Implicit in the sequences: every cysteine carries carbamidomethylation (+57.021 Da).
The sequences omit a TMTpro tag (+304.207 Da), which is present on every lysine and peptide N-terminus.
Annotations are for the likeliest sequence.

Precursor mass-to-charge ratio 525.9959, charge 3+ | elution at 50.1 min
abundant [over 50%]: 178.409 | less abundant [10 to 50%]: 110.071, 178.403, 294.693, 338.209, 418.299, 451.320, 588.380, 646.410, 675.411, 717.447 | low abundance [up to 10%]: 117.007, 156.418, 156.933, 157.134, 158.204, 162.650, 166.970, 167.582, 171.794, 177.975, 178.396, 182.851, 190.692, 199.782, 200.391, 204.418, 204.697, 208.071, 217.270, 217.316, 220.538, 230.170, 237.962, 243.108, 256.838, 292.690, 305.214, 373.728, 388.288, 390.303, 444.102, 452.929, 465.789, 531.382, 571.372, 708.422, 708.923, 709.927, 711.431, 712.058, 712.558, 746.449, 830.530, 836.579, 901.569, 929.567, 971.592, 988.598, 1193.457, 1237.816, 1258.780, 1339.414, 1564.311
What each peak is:
mz,ion
451.32,y1+
588.38,y2+
294.69,y2++
675.41,y3+
338.21,y3++
746.45,y4+
373.73,y4++
465.79,y6++
418.30,b1+
531.38,b2+
646.41,b3+
717.45,b4+
830.53,b5+
901.57,b6+
988.60,b7+
390.30,a1+
110.07,H immonium
305.21,cleaved tag
Possible identities:
1. LLDALASHK: confident
Modifications: only the fixed ones; Formula: C59[13C]14H124N14[15N]4O19; Calculated monoisotopic mass: 1574.9641 Da; Error: +1.1 ppm; Intensity explained: 51%; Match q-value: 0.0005; Organism: Homo sapiens; Peptide ends: one end was not made by the enzyme

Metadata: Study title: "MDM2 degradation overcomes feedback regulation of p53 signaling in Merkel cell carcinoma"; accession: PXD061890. Taxon: Homo sapiens. Cleavage enzyme: trypsin. These are HCD spectra acquired on Orbitrap Fusion Lumos.